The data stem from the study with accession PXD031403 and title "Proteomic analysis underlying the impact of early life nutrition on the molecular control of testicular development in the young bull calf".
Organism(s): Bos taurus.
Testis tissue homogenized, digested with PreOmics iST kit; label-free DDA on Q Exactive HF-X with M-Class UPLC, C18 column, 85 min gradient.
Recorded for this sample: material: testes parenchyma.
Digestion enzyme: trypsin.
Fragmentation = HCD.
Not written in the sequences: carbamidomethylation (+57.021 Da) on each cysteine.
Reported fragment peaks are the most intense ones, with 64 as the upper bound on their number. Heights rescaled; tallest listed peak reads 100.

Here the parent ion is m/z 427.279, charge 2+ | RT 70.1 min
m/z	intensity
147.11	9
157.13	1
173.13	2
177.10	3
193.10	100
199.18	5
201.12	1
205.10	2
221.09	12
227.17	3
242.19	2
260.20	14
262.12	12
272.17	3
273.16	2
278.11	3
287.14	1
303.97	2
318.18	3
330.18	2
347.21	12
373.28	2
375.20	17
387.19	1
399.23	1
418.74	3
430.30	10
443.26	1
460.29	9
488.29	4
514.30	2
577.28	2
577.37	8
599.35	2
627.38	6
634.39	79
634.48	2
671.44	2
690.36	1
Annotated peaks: 272.17 = y2 +PR | 514.30 = y4 +LE | 627.38 = y5 +I | 227.17 = b2 +LL | 199.18 = a2
Interpretation: LLILEPR, 45%; else LLLLEPR, 20%; else LIILEPR, 20%
Neutral mass: 852.543 Da
Likely interfering peptide: GYGFGLIK, charge 2, m/z 427.74; its peaks: 147.11 = y1 | 221.09 = b2 | 260.20 = y2 | 278.11 = b3 | 373.28 = y3 | 430.30 = y4 | 577.37 = y5 | 634.39 = y6